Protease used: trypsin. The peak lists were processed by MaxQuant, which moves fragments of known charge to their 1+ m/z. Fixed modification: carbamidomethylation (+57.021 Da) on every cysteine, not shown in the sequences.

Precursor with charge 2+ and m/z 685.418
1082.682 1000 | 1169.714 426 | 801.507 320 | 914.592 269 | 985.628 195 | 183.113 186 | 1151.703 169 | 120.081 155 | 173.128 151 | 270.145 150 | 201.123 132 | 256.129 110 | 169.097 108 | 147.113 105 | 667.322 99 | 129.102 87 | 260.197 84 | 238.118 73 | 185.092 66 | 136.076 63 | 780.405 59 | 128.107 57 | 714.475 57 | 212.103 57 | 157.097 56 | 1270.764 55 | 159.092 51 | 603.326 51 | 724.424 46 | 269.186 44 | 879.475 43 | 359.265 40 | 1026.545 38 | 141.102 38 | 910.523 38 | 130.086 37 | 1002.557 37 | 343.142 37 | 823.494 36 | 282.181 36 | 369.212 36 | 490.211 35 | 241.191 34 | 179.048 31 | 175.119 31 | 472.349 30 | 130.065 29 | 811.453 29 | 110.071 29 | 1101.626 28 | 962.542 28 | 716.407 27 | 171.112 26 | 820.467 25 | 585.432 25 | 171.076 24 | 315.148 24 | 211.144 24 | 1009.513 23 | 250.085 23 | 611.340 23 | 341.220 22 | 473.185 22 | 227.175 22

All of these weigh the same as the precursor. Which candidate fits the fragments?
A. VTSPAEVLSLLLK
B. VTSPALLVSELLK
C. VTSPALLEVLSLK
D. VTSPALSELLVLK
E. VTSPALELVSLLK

Selected: D, VTSPALSELLVLK. The counts of b and y ions that match are 8 for A, 9 for B, 11 for C, 13 for D and 11 for E.

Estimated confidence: near certain
Fragment annotation: y1-18 129.102 | y1-17 130.086 | PA-28 internal 141.102 | y1 147.113 | SP-28 internal 157.097 | PA internal 169.097 | a2 173.128 | b2-18 183.113 | SP internal 185.092 | b2 201.123 | LL internal 227.175 | SPA-18 internal 238.118 | SPA internal 256.129 | y2 260.197 | b3-18 270.145 | PAL internal 282.181 | y3 359.265 | SPAL internal 369.212 | y4 472.349 | y5 585.432 | PALSEL internal 611.340 | y6 714.475 | y7 801.507 | y8 914.592 | y9 985.628 | y10 1082.682 | y11-18 1151.703 | y11 1169.714 | y12 1270.764